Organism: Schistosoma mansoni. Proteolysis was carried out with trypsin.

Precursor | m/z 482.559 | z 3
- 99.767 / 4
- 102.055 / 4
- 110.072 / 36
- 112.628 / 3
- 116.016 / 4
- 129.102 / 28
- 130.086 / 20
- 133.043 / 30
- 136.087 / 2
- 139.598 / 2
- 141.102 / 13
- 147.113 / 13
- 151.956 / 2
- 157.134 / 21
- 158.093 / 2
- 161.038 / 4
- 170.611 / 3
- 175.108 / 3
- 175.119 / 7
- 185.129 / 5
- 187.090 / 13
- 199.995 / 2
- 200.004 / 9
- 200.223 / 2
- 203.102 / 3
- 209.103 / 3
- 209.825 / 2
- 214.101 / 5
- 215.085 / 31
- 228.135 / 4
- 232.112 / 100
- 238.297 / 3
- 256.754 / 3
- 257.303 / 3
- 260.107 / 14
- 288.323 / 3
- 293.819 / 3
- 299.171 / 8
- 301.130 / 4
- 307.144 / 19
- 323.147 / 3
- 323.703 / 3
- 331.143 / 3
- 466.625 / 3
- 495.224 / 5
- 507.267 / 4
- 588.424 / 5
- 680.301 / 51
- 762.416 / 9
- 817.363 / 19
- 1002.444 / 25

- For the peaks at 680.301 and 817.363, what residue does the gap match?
  Gap 137.062: histidine (H), residue mass 137.059.

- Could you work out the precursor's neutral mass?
  1444.655 Da, calculated as (m/z − 1.00728) × 3.

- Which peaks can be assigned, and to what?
  110.072 immonium H
129.102 y1-18
130.086 y1-17
133.043 a1
147.113 y1
157.134 int. AI-28
185.129 int. AI
209.103 int. AH
228.135 int. IN
232.112 a2
260.107 b2
299.171 int. AIN
307.144 y2
323.147 int. NAH
331.143 b3
495.224 y4
680.301 y6
817.363 y7
1002.444 y9

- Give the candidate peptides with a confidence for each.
  C[Carbamidomethyl]VAINAHGQSTC[Carbamidomethyl]K
Reliability: 99%

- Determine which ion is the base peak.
  The ion a2 accounts for m/z 232.112: the first 2 residues (CV), charge 1+, minus CO.